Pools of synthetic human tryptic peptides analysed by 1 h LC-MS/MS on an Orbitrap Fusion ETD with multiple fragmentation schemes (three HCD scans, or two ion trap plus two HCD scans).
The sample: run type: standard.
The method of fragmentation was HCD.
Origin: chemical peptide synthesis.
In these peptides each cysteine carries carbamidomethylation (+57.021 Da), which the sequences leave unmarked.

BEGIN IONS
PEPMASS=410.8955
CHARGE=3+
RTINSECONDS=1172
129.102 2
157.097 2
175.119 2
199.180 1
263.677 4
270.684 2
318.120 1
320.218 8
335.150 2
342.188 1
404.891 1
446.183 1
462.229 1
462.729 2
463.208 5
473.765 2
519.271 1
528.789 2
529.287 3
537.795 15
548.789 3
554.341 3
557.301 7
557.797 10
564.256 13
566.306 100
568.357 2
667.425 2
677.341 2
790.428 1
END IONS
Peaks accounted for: a2 (129.102); b2 (157.097); y1 (175.119); y2-NH3 (318.120); y2 (335.150); internal GQR (342.188); precursor-H2O^3 (404.891); y3-NH3 (446.183); y3 (463.208); y7^2 (473.765); b9^2 (528.789); y8-NH3^2 (529.287); y8^2 (537.795); b5 (554.341); y9-H2O^2 (557.301); y9-NH3^2 (557.797); y4 (564.256); y9^2 (566.306); b6 (667.425); y5 (677.341); y6 (790.428)
Hits:
#1 VGQRLLTQCR, very high, 99%
Monoisotopic mass: 1229.6663 Da
Intensity explained: 88%
Precursor neutral mass: 1229.665 Da
Order not shown by the fragments: none